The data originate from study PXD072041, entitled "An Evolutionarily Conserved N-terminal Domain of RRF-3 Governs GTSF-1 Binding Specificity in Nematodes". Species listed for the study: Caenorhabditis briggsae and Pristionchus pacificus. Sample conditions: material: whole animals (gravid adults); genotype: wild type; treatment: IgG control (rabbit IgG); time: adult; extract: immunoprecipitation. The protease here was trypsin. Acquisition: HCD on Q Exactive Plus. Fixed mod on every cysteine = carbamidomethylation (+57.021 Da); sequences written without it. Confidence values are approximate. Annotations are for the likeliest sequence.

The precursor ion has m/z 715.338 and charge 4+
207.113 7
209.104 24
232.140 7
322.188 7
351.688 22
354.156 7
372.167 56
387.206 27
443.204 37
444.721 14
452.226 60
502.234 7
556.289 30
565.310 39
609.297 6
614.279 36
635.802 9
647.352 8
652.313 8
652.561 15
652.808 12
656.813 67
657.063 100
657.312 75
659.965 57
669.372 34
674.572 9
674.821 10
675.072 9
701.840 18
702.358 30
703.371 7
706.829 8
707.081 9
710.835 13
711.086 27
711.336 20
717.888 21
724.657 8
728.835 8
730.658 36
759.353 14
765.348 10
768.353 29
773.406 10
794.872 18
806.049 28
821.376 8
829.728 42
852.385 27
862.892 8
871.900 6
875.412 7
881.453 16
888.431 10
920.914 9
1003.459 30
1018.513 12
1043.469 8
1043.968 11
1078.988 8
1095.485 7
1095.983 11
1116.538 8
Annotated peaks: 232.140 = y2 +GR, 452.226 = y4 +GY, 565.310 = y5 +I, 351.688 = y6++ +H, 773.406 = y7 +A, 387.206 = y7++, 888.431 = y8 +D, 444.721 = y8++, 1003.459 = y9 +D, 502.234 = y9++, 1116.538 = y10 +I, 609.297 = y11++ +T, 701.840 = y13++ +GQ, 759.353 = y14++ +N[+0.9840], 794.872 = y15++ +A, 852.385 = y16++ +D, 920.914 = y17++ +H, 614.279 = y17+++, 659.965 = y18+++ +H, 1095.485 = y20++ +PD, 730.658 = y20+++, 768.353 = y21+++ +L, 806.049 = y22+++ +I, 829.728 = y23+++ +A, 875.412 = y24+++ +H, 656.813 = y24++++, 674.572 = y25++++ +A, 372.167 = b3 +YAH, 443.204 = b4 +A, 556.289 = b5 +I, 669.372 = b6 +L, 881.453 = b8 +PD, 1018.513 = b9 +H, 635.802 = b11++ +HD, 728.835 = b13++ +AN[+0.9840], 821.376 = b15++ +GQ, 871.900 = b16++ +T, 1043.469 = b19++ +IDD, 1078.988 = b20++ +A, 765.348 = b21+++ +H, 354.156 = b3-H2O, 862.892 = b16-H2O++, 207.113 = a2, 710.835 = prec-H2O++++, 711.086 = prec-NH3++++, 209.104 = internal AH, 322.188 = internal HAI, 657.063 = y24++++ 13C, 657.312 = y24++++ 13C2, 674.821 = y25++++ 13C, 675.072 = y25++++ 13C2, 711.336 = prec-NH3++++ 13C, 1043.968 = b19++ 13C, 1095.983 = y20++ 13C
Proposed peptides:
  YAHAILPDHHDAN[+0.9840]GQTIDDAHIGYGR - 99%
Modified residues: deamidation on N13
Chemical formula: C124H180N38O41
Calculated monoisotopic mass: 2857.3168 Da
Cleavages seen: 21 of 25
Protein: Uncharacterized protein (WBGene00113968, A0A2A6BKQ8)
Organism: Pristionchus pacificus
Neutral mass: 2857.323 Da